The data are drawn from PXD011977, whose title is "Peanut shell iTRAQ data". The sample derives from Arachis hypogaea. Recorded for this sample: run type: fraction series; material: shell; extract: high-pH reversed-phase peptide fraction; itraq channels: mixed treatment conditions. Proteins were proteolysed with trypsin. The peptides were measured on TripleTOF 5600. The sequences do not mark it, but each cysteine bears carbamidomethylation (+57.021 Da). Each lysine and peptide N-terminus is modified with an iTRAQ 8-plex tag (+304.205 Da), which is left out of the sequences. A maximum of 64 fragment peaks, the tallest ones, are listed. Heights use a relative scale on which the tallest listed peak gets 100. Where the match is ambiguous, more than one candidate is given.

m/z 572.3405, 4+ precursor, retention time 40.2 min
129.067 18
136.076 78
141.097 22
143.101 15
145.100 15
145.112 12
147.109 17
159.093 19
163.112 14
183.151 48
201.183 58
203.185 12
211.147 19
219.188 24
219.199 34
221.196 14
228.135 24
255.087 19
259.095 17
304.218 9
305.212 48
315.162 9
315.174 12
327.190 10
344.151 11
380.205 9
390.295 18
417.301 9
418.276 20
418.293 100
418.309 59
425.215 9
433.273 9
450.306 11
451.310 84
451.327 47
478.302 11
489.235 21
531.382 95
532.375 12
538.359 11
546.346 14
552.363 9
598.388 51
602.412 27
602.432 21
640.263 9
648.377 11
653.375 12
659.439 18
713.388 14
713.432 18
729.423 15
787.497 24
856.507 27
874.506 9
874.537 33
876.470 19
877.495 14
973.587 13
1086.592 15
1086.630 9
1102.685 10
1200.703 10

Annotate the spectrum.
418.293 = b1, 531.382 = b2, 451.310 = y1, 136.076 = imm(Y), 598.388 = y2, 305.212 = cleaved tag, 874.537 = b6, 602.412 = b3, 856.507 = b6-H2O, 228.135 = int VQ, 787.497 = b5, 489.235 = int PIYD, 876.470 = y4, 659.439 = b4, 390.295 = a1, 973.587 = b7, 648.377 = y8-H2O 2+, 1200.703 = b9, 315.162 = int QSV, 1086.630 = y6

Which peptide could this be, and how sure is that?
LIAGQSVQVPIYDFK
Assignment confidence: 99%